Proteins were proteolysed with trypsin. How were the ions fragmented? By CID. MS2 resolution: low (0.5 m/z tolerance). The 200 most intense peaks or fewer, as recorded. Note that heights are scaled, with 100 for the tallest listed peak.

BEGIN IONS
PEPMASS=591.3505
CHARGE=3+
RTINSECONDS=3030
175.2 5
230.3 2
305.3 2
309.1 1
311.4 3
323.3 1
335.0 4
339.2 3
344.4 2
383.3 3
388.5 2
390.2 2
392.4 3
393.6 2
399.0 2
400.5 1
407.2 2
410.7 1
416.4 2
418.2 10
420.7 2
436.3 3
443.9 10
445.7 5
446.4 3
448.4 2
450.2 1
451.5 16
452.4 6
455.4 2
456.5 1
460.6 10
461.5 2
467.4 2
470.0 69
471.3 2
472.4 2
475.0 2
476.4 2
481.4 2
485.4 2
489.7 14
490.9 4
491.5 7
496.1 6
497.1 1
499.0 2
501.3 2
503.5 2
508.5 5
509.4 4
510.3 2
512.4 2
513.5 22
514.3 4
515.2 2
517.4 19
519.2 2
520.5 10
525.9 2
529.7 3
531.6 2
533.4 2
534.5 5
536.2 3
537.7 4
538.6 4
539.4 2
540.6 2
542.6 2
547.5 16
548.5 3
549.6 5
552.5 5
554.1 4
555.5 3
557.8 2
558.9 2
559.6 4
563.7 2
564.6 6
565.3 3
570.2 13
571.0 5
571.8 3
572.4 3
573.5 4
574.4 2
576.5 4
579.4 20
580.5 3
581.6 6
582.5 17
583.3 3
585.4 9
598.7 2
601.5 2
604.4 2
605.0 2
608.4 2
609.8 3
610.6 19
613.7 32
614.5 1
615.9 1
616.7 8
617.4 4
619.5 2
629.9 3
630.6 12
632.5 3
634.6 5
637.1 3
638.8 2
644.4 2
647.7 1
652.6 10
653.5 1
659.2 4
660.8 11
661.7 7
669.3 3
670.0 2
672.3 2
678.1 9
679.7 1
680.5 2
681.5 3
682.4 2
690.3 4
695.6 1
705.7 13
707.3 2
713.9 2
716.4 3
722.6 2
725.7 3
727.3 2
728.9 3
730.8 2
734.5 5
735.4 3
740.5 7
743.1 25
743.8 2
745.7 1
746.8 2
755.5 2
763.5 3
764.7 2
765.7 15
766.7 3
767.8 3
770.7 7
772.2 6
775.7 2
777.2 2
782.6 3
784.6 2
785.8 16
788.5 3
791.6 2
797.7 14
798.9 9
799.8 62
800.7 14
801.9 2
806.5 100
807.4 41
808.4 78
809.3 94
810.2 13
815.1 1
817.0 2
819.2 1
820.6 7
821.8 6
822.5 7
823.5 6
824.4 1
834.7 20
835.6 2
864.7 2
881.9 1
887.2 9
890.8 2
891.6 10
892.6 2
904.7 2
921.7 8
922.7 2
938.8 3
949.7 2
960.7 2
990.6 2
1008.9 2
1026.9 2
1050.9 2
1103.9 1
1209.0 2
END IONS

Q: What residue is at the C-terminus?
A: Arginine [R].

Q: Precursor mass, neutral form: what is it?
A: First m/z − 1.00728, then × 3: 1771.030 Da.

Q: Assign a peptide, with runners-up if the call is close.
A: [TMTpro]-LESAEGVLRPGAIR
Confidence: almost certain, 99%

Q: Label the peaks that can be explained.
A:
y1: 175.2
y5: 513.5
y7: 782.6
y9: 938.8
y9^2: 470.0
y11^2: 570.2
y12^2: 613.7
y13^2: 678.1
b2: 547.5
b3: 634.6
b4: 705.7
b5: 834.7
b6: 891.6
b7: 990.6
b9^2: 630.6
b12^2: 743.1
b13^2: 799.8
y6-NH3: 652.6
b5^2 or b1: 418.2
precursor-H2O^3: 585.4
y5 M+1: 514.3
b2 M+1: 548.5
y6-NH3 M+1: 653.5
b5 M+1: 835.6
b6 M+1: 892.6

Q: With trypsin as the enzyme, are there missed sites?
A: None present.

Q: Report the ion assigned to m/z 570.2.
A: The ion y11^2 gives the peak at m/z 570.2; it corresponds to the last 11 residues (AEGVLRPGAIR), charge 2+.

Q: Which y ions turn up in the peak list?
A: y1, y5, y7, y9, y11, y12 and y13.

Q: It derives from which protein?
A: DNA polymerase epsilon catalytic subunit A (POLE, Q07864), residues 1295 to 1308.